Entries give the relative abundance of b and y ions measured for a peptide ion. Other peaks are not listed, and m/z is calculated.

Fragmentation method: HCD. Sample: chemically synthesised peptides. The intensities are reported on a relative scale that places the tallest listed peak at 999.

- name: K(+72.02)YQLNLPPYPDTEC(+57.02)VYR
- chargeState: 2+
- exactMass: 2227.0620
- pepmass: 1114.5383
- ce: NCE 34
#m/z | relative abundance | annotation
175.12 | 999 | y1
338.18 | 320 | y2
364.19 | 557 | b2
492.25 | 878 | b3
605.33 | 218 | b4
719.37 | 178 | b5
832.46 | 404 | b6

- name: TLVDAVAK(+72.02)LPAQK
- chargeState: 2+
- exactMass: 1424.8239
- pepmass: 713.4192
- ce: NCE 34
#m/z | relative abundance | annotation
147.11 | 418 | y1
215.14 | 999 | b2
314.21 | 193 | b3
429.23 | 245 | b4
500.27 | 629 | b5
599.34 | 448 | b6
670.38 | 615 | b7
870.49 | 118 | b8

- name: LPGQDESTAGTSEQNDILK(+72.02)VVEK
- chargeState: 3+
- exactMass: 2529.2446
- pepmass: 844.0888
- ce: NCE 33
#m/z | relative abundance | annotation
147.11 | 331 | y1
211.14 | 112 | b2
276.16 | 502 | y2
375.22 | 693 | y3
396.22 | 135 | b4
474.29 | 676 | y4
640.29 | 132 | b6
674.41 | 870 | y5
727.33 | 101 | b7
787.49 | 999 | y6
828.37 | 310 | b8
899.41 | 411 | b9
900.58 | 493 | y7
956.43 | 313 | b10
1015.60 | 499 | y8
1057.48 | 189 | b11
1129.65 | 628 | y9
1144.51 | 56 | b12
1257.70 | 310 | y10
1273.55 | 97 | b13
1630.68 | 95 | b16

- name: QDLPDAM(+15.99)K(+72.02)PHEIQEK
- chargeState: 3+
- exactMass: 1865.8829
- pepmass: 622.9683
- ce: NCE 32
#m/z | relative abundance | annotation
147.11 | 458 | y1
244.09 | 870 | b2
276.16 | 179 | y2
357.18 | 208 | b3
404.21 | 212 | y3
440.73 | 196 | y7^2
517.30 | 66 | y4
540.79 | 94 | y8^2
614.31 | 385 | y9^2
646.34 | 70 | y5
649.82 | 213 | y10^2
707.34 | 390 | y11^2
755.86 | 999 | y12^2
783.40 | 41 | y6
812.41 | 89 | y13^2
880.45 | 446 | y7
1080.57 | 23 | y8
1084.50 | 11 | b9
1227.60 | 38 | y9
1298.64 | 5 | y10

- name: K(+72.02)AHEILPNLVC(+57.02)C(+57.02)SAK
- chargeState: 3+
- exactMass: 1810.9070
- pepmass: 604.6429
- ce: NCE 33
#m/z | relative abundance | annotation
147.11 | 192 | y1
218.15 | 53 | y2
305.18 | 100 | y3
326.18 | 33 | b5^2
382.72 | 18 | b6^2
409.22 | 97 | b3
419.20 | 19 | y7^2
431.25 | 65 | b7^2
488.27 | 32 | b8^2
538.26 | 357 | b4
544.81 | 34 | b9^2
651.35 | 616 | b5
764.43 | 999 | b6
861.48 | 451 | b7
951.44 | 210 | y8
975.53 | 318 | b8
1088.61 | 51 | b9

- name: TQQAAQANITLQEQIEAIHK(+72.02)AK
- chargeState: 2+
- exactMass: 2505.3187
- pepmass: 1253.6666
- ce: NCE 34
#m/z | relative abundance | annotation
230.11 | 472 | b2
358.17 | 366 | b3
418.27 | 381 | y3
429.21 | 373 | b4
500.25 | 243 | b5
555.32 | 999 | y4
739.45 | 225 | y6
1238.67 | 219 | y10

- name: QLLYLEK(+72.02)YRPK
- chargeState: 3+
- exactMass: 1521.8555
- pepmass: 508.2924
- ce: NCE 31
#m/z | relative abundance | annotation
147.11 | 560 | y1
242.15 | 427 | b2
244.17 | 681 | y2
355.23 | 91 | b3
382.23 | 470 | y5^2
400.27 | 302 | y3
446.75 | 368 | y6^2
503.29 | 999 | y7^2
518.30 | 21 | b4
562.31 | 24 | b8^2
563.33 | 686 | y4
584.82 | 814 | y8^2
641.36 | 403 | y9^2
688.88 | 76 | b10^2
697.91 | 87 | y10^2
760.42 | 121 | b6
763.45 | 892 | y5
892.49 | 852 | y6
1005.57 | 191 | y7
1168.64 | 102 | y8

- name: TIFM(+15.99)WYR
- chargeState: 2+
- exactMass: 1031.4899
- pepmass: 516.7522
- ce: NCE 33
#m/z | relative abundance | annotation
175.12 | 400 | y1
215.14 | 307 | b2
338.18 | 116 | y2
409.69 | 63 | y5^2
524.26 | 370 | y3
671.30 | 220 | y4
818.37 | 999 | y5

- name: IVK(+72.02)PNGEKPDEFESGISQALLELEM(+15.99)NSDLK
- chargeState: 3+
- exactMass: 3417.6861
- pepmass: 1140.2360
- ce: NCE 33
#m/z | relative abundance | annotation
147.11 | 345 | y1
213.16 | 253 | b2
260.20 | 296 | y2
375.22 | 193 | y3
413.28 | 999 | b3
462.26 | 211 | y4
576.30 | 355 | y5
723.33 | 296 | y6
852.38 | 326 | y7
965.46 | 347 | y8
1014.50 | 61 | b18^2
1094.50 | 408 | y9
1207.59 | 383 | y10
1320.67 | 257 | y11
1391.71 | 158 | y12
1606.80 | 91 | y14

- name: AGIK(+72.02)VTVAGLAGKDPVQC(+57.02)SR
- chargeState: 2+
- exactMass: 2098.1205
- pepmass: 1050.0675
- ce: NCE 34
#m/z | relative abundance | annotation
175.12 | 359 | y1
242.15 | 265 | b3
262.15 | 145 | y2
442.27 | 999 | b4
541.33 | 314 | b5
642.38 | 149 | b6
1046.50 | 128 | y9
1287.65 | 272 | y12
1353.77 | 117 | b14

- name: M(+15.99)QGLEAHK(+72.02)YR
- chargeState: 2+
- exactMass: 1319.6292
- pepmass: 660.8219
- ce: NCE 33
#m/z | relative abundance | annotation
175.12 | 965 | y1
276.10 | 446 | b2
333.12 | 320 | b3
338.18 | 559 | y2
538.30 | 334 | y3
675.36 | 609 | y4
746.39 | 659 | y5
875.44 | 616 | y6
988.52 | 236 | y7
1045.54 | 999 | y8

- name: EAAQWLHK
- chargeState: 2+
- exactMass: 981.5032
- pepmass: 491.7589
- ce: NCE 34
#m/z | relative abundance | annotation
147.11 | 559 | y1
201.09 | 324 | b2
272.12 | 47 | b3
284.17 | 999 | y2
356.20 | 81 | y5^2
391.72 | 193 | y6^2
397.26 | 331 | y3
400.18 | 44 | b4
427.24 | 123 | y7^2
583.34 | 779 | y4
699.35 | 35 | b6
711.39 | 242 | y5
782.43 | 556 | y6
836.40 | 46 | b7
853.47 | 103 | y7

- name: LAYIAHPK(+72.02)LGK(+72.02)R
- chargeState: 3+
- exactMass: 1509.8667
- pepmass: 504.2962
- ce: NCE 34
#m/z | relative abundance | annotation
175.12 | 102 | y1
185.13 | 126 | b2
348.19 | 79 | b3
375.24 | 33 | y2
421.76 | 168 | y6^2
432.26 | 42 | y3
490.29 | 153 | y7^2
525.81 | 103 | y8^2
545.34 | 58 | y4
582.35 | 105 | y9^2
663.88 | 233 | y10^2
699.40 | 132 | y11^2
745.46 | 51 | y5
842.51 | 999 | y6
979.57 | 119 | y7
1050.61 | 137 | y8
1163.69 | 14 | y9

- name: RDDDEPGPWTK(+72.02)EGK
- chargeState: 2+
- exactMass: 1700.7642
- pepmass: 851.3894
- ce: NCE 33
#m/z | relative abundance | annotation
147.11 | 500 | y1
204.13 | 674 | y2
333.18 | 375 | y3
387.16 | 287 | b3
502.19 | 999 | b4
533.29 | 250 | y4
631.23 | 744 | b5
634.34 | 229 | y5
785.31 | 353 | b7
917.47 | 137 | y7
1068.44 | 203 | b9
1071.55 | 140 | y9
1169.49 | 255 | b10